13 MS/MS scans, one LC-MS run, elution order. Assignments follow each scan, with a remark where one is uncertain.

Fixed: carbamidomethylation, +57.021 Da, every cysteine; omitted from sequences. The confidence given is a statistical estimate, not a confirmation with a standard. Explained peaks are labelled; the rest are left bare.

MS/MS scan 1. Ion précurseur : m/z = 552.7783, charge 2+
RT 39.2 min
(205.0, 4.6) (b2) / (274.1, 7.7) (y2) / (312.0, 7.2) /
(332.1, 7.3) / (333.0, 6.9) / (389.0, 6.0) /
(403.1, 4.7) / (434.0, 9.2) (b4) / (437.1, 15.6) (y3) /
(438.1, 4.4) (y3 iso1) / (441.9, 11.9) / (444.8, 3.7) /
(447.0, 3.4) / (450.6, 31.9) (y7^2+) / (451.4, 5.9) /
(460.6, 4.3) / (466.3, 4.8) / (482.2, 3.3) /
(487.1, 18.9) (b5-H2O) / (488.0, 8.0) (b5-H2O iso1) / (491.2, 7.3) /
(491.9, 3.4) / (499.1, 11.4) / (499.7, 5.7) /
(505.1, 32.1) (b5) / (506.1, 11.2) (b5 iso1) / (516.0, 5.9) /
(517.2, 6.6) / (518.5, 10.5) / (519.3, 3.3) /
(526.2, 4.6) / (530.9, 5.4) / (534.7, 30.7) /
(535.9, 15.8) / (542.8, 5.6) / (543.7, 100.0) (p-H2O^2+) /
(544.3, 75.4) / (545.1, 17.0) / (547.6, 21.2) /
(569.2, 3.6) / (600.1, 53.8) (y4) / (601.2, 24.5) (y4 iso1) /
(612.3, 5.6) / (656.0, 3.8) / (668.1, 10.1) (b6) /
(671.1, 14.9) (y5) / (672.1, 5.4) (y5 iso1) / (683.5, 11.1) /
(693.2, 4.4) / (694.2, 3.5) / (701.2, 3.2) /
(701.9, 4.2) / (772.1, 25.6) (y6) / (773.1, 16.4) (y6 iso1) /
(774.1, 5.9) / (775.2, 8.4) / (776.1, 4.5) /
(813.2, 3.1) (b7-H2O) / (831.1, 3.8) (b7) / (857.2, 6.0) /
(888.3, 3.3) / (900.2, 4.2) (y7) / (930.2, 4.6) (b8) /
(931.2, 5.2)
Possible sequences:
  GFQTAYYVR [very strong]
Monoisotopic mass: 1103.5400 Da
Intensity explained: 52%
Backbone bonds with an ion: 7 of 8

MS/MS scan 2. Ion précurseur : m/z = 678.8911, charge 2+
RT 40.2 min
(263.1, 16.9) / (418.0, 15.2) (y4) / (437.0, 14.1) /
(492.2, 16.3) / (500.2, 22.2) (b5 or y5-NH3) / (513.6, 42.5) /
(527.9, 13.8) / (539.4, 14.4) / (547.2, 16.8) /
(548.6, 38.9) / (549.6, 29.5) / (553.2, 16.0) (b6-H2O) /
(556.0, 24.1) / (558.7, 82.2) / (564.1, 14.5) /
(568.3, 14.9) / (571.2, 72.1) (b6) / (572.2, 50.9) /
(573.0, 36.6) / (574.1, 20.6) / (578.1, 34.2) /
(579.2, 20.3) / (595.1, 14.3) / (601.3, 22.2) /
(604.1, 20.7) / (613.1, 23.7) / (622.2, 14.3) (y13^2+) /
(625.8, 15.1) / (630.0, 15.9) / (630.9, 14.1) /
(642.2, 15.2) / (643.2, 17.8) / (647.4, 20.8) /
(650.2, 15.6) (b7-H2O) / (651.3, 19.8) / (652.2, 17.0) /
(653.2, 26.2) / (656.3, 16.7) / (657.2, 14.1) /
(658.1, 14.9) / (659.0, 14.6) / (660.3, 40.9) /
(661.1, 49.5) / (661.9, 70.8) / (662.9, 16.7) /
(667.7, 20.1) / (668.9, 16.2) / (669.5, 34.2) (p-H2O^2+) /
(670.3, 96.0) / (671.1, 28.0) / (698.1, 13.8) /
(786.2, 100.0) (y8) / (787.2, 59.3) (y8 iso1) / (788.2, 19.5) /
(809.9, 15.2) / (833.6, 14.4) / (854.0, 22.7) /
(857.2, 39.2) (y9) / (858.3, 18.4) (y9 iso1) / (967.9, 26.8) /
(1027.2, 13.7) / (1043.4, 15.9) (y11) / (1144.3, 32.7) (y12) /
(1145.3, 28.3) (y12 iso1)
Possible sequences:
  IVTDAAPATVGTLK [strong]
Monoisotopic mass: 1355.7660 Da
Intensity explained: 28%
Backbone bonds with an ion: 6 of 13

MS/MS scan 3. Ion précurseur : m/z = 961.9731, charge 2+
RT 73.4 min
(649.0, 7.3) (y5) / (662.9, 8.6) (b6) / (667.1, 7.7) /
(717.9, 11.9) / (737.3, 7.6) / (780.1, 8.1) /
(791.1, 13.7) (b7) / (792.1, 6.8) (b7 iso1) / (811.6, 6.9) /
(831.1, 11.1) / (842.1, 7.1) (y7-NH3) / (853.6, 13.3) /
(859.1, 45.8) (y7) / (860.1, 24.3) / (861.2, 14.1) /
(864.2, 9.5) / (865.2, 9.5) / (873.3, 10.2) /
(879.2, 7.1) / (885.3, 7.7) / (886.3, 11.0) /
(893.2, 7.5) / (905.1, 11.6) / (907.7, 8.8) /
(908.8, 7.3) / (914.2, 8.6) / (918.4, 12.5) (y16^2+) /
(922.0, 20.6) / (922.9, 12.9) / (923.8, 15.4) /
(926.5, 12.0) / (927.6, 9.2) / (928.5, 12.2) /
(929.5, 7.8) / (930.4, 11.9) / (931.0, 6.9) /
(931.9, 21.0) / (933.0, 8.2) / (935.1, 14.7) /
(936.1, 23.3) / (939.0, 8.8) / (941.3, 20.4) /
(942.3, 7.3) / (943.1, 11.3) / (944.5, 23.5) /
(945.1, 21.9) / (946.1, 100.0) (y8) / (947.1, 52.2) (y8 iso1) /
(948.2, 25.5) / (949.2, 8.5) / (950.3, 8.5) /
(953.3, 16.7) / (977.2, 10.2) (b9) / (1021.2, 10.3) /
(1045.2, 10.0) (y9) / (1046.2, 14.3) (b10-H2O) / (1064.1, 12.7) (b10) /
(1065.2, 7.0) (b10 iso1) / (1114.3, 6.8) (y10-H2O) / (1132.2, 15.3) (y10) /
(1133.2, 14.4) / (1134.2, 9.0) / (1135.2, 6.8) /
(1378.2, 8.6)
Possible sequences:
  SFISDLQSVSPLTEDER [strong]
Monoisotopic mass: 1921.9269 Da
Intensity explained: 36%
Backbone bonds with an ion: 7 of 16

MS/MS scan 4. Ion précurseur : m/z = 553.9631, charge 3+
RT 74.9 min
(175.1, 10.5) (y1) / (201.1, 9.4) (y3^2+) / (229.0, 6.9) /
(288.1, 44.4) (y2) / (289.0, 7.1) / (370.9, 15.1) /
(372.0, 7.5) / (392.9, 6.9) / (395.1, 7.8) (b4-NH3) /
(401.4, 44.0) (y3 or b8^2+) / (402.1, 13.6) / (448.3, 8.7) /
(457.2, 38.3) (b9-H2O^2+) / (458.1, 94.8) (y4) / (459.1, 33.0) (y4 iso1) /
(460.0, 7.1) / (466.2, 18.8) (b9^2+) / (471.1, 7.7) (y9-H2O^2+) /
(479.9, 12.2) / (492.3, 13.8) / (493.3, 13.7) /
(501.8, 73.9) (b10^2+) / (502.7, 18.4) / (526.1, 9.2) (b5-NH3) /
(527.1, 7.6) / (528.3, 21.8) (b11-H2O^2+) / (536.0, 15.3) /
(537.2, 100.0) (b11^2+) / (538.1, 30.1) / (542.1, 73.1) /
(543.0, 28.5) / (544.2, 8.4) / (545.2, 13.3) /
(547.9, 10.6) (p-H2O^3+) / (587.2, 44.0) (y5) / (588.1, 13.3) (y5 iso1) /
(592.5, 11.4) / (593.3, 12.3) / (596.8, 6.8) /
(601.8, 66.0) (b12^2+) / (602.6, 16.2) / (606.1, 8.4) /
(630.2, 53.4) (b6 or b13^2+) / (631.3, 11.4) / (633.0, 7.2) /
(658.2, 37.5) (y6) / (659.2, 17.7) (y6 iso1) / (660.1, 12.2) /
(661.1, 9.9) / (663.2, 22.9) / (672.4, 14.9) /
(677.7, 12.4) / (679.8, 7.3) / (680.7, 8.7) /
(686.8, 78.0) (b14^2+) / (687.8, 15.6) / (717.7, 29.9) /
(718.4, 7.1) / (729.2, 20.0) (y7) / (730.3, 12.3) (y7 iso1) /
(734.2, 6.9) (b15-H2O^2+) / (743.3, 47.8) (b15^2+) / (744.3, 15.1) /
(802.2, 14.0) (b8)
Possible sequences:
  QAVLMSATEAAEGLLR [very strong]
Monoisotopic mass: 1658.8662 Da
Intensity explained: 64%
Backbone bonds with an ion: 8 of 15

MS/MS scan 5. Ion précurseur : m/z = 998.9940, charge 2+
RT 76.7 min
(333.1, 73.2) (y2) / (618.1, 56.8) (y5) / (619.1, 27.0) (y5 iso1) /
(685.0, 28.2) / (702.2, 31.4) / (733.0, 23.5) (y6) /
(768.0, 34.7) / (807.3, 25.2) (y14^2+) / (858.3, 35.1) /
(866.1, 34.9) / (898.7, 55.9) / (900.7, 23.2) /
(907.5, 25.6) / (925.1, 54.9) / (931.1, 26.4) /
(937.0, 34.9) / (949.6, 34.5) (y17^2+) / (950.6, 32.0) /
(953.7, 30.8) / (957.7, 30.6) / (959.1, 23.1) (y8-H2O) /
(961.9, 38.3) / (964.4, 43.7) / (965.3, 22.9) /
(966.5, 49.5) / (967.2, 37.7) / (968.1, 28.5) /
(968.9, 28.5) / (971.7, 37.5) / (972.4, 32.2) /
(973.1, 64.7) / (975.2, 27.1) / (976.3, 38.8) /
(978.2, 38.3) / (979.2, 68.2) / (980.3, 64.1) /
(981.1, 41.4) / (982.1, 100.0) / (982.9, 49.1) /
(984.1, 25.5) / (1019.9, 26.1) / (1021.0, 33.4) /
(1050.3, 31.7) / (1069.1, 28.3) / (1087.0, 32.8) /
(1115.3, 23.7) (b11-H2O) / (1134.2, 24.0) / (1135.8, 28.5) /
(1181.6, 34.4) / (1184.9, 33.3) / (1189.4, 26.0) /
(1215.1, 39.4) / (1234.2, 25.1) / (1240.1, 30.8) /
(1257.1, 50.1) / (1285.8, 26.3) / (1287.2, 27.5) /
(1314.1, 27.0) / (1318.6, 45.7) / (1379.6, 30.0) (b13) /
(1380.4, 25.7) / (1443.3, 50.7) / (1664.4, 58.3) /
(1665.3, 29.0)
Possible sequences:
  VGLDVAEAQHLMDGLDWK [strong]
Monoisotopic mass: 1995.9724 Da
Intensity explained: 13%
Backbone bonds with an ion: 5 of 17

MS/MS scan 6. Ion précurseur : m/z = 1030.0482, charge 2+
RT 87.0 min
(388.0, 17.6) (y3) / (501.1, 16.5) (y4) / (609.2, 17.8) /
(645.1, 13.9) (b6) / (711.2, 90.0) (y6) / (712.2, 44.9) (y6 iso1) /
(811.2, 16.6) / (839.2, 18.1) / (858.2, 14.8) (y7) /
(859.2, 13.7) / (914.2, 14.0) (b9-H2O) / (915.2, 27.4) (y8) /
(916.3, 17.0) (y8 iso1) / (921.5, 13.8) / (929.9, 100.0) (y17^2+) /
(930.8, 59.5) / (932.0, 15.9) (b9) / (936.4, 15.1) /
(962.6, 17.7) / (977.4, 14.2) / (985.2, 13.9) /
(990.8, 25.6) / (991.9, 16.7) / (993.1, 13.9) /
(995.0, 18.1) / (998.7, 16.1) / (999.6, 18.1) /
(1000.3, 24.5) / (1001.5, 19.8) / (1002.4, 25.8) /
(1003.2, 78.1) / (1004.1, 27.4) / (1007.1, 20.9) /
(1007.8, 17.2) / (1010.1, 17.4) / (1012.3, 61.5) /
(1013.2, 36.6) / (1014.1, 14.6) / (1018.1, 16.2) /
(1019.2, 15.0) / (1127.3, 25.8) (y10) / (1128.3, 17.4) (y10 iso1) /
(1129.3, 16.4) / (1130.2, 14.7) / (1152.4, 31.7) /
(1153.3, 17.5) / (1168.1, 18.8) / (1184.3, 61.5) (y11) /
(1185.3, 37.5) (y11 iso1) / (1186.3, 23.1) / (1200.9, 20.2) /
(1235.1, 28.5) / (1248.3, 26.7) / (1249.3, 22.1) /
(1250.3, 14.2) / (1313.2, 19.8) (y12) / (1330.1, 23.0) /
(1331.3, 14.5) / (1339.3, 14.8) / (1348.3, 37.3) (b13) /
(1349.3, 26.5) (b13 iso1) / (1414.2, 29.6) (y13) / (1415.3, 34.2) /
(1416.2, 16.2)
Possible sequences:
  SLPFTVTEGPDGFPLINVR [very strong]
Monoisotopic mass: 2058.0786 Da
Intensity explained: 38%
Backbone bonds with an ion: 10 of 18

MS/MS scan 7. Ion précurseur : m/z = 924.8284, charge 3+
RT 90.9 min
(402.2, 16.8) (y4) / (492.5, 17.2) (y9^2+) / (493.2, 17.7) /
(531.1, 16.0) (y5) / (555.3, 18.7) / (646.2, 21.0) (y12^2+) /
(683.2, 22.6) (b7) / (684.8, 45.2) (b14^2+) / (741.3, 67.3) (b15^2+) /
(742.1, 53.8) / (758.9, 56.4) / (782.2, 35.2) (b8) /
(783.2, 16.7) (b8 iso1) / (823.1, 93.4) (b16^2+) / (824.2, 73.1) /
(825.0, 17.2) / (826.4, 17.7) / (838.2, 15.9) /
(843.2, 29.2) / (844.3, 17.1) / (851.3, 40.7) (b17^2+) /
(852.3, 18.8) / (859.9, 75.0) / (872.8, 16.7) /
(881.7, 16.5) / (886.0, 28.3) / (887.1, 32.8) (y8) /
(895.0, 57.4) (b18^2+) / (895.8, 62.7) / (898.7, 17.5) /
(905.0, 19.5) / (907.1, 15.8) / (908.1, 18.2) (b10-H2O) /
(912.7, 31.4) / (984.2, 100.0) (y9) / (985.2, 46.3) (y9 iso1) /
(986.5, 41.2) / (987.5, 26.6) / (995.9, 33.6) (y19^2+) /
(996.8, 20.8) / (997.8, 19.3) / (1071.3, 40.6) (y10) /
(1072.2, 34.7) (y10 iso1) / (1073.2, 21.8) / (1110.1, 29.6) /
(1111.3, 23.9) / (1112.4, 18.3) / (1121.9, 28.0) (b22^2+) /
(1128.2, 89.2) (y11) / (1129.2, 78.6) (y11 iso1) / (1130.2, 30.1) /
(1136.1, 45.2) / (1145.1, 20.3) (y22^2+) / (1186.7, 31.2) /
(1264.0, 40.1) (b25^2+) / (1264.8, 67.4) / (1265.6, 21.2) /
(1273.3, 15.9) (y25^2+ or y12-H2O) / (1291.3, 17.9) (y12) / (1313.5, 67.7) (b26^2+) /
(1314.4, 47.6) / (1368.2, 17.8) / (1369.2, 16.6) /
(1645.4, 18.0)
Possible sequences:
  ILSGIAQVGSAIEELYGSPQDIEGVVK [very strong]
Monoisotopic mass: 2771.4593 Da
Intensity explained: 50%
Backbone bonds with an ion: 13 of 26

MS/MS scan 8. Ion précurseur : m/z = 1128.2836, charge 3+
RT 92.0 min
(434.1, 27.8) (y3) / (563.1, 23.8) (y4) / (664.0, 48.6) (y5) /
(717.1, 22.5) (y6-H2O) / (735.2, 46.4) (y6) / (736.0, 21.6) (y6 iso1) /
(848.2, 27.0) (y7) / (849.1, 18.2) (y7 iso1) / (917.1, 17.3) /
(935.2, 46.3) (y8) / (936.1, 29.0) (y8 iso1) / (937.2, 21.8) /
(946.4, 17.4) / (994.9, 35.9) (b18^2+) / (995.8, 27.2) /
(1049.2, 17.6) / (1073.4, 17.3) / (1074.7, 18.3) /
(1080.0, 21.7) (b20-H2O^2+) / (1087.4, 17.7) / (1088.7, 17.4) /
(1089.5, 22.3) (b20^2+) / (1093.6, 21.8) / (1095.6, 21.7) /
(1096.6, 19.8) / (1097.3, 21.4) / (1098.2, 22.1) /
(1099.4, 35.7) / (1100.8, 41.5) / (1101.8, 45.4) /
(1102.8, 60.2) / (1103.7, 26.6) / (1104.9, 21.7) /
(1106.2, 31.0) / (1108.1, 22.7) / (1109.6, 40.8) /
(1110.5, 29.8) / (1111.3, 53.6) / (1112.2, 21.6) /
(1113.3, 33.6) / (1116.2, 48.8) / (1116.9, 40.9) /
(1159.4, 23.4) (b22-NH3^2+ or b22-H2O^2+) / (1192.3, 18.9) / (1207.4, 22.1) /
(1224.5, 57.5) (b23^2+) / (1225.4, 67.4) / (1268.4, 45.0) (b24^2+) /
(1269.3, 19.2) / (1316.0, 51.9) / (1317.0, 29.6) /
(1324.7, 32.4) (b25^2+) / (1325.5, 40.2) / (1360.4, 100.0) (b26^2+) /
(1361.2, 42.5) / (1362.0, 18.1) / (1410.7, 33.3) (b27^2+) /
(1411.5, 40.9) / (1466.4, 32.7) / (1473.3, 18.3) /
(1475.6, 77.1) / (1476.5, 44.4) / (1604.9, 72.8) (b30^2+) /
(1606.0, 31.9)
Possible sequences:
  KGQITNILEENVVQPLLVSTSAISLATECVR [strong]
Monoisotopic mass: 3381.8178 Da
Intensity explained: 35%
Backbone bonds with an ion: 9 of 30

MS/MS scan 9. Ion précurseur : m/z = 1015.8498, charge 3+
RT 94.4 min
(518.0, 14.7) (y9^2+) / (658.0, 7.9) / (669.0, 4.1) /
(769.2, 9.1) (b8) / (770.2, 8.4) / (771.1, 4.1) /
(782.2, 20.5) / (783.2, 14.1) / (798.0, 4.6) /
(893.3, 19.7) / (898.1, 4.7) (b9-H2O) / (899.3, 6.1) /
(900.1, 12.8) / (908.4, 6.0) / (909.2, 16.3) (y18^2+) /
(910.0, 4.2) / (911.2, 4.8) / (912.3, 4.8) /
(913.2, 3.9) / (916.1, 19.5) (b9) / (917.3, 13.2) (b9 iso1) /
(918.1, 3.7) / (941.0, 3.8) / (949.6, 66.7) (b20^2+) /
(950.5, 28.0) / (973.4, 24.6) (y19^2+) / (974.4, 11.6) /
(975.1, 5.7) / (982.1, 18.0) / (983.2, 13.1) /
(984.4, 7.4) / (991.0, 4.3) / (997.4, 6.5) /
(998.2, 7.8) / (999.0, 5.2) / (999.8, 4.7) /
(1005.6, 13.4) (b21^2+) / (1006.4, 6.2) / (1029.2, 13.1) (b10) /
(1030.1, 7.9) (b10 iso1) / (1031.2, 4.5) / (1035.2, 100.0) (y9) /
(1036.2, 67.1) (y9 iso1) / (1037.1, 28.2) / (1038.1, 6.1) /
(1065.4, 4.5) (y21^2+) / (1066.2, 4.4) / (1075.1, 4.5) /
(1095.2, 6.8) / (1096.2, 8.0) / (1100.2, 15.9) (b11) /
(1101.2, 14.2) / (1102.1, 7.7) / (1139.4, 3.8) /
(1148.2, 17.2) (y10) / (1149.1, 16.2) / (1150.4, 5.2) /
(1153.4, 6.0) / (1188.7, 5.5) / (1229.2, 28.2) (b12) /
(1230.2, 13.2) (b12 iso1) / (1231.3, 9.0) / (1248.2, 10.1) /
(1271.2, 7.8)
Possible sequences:
  EGPETIAAFIAEPVMGAGGVIPPPATYFDK [weak]

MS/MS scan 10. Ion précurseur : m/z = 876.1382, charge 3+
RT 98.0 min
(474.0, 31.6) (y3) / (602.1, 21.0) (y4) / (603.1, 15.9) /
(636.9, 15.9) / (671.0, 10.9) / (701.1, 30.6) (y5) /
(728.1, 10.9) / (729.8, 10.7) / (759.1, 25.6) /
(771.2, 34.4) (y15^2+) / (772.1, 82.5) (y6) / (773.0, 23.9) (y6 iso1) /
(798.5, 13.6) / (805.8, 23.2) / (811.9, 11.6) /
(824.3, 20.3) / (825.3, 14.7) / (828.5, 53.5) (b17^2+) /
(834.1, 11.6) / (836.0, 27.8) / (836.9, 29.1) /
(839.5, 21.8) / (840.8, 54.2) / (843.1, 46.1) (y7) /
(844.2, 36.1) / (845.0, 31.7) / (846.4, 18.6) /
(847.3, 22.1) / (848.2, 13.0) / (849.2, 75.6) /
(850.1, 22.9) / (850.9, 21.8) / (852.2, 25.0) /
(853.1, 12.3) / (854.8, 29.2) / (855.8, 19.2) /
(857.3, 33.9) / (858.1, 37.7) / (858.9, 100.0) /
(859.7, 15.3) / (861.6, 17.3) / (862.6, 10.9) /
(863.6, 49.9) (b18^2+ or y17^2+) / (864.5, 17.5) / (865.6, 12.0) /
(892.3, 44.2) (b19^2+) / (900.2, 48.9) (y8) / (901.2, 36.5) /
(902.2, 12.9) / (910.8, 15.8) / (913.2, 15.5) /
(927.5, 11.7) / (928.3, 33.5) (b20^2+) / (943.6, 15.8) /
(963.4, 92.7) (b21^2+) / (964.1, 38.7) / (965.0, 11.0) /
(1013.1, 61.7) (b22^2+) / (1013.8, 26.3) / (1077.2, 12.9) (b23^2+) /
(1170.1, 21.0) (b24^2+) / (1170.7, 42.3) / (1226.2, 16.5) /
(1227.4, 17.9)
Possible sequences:
  LGPSAPTNYALEGSIAIAGAAVQWLR [strong]
Monoisotopic mass: 2625.3915 Da
Intensity explained: 37%
Backbone bonds with an ion: 9 of 25

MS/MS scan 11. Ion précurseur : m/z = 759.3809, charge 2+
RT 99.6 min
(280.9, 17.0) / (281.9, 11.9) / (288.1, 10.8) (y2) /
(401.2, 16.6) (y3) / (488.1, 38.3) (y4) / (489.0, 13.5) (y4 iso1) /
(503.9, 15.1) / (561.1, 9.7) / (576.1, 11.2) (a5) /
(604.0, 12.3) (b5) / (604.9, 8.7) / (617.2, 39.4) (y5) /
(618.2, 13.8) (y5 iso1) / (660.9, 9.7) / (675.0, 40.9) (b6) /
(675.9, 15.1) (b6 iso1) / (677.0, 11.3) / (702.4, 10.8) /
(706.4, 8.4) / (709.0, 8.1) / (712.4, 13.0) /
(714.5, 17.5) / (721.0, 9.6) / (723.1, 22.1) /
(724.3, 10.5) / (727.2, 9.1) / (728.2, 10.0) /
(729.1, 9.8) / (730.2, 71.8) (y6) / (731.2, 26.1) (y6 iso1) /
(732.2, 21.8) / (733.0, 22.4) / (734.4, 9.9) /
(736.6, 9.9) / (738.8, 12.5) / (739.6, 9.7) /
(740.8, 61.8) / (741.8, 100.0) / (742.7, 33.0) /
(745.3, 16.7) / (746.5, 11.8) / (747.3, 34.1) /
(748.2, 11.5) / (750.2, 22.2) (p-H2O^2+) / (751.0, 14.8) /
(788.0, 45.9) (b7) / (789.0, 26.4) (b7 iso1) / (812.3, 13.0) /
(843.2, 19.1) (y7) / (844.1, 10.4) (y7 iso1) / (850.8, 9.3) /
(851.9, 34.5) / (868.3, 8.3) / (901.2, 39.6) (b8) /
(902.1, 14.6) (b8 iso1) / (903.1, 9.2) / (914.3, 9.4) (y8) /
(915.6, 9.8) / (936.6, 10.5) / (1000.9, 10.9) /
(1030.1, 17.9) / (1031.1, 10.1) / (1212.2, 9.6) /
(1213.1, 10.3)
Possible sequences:
  [+42.0106]-MDEDAAIIESILR [very strong]
Monoisotopic mass: 1516.7443 Da
Intensity explained: 40%
Backbone bonds with an ion: 7 of 12

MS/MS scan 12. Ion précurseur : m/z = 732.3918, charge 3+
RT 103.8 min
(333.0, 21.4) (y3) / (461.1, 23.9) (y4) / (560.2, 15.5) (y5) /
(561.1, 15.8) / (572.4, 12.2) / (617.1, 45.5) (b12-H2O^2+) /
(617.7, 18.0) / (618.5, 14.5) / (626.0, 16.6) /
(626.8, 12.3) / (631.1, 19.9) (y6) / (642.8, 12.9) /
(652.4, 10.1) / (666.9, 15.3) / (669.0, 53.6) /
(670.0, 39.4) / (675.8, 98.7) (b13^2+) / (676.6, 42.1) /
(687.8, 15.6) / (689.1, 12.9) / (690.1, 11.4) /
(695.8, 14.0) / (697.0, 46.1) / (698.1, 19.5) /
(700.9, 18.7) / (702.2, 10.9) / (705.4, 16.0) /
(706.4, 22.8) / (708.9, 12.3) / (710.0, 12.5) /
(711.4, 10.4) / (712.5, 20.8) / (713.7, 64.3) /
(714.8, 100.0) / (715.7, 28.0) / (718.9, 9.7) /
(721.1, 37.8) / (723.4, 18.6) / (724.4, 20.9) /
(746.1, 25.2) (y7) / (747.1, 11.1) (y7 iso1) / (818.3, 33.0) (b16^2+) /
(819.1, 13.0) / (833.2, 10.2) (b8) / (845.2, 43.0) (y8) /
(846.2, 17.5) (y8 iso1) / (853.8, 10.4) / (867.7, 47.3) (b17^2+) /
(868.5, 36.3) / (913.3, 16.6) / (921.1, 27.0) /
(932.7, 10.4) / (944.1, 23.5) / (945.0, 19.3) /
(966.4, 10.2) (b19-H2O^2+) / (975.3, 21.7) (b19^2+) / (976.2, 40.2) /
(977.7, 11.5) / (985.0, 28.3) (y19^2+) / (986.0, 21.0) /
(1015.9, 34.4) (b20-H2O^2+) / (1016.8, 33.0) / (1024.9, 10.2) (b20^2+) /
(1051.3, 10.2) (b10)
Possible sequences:
  LLAADSDFFASLVVDAVQSVK [strong]
Monoisotopic mass: 2194.1522 Da
Intensity explained: 33%
Backbone bonds with an ion: 11 of 20

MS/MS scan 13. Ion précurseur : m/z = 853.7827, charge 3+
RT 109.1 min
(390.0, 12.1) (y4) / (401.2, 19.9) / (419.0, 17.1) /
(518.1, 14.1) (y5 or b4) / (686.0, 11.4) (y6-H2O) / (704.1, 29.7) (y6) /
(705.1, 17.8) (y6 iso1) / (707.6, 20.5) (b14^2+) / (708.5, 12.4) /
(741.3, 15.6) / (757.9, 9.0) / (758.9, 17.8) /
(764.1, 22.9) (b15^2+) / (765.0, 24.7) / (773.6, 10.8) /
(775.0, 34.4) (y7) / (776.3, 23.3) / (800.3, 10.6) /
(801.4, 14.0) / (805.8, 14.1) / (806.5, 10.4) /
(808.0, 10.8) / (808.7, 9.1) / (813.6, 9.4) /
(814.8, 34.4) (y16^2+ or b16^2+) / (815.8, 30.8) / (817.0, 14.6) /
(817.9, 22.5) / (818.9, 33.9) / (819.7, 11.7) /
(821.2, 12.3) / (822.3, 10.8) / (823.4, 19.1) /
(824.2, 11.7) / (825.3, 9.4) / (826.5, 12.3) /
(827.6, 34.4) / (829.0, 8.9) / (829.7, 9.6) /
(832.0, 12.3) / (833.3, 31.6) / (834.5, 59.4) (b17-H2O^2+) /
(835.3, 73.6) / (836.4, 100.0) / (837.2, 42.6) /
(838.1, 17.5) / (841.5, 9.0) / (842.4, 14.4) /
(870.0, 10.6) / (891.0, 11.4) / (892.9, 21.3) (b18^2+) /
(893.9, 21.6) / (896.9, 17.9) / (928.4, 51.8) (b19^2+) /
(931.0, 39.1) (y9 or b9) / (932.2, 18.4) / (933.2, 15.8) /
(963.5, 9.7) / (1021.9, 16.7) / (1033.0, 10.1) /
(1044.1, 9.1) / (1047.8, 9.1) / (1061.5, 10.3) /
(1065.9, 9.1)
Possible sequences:
  WAM[+15.9949]LATLGAIAVEALTGVAWQDAGK [strong]
Monoisotopic mass: 2558.3203 Da
Intensity explained: 28%
Backbone bonds with an ion: 5 of 24

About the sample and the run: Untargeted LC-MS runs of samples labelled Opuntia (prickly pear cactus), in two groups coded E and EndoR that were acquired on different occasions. The protease here was trypsin. Fragmentation mode: CID. Fragment masses are of low resolution, good to about 0.5 m/z.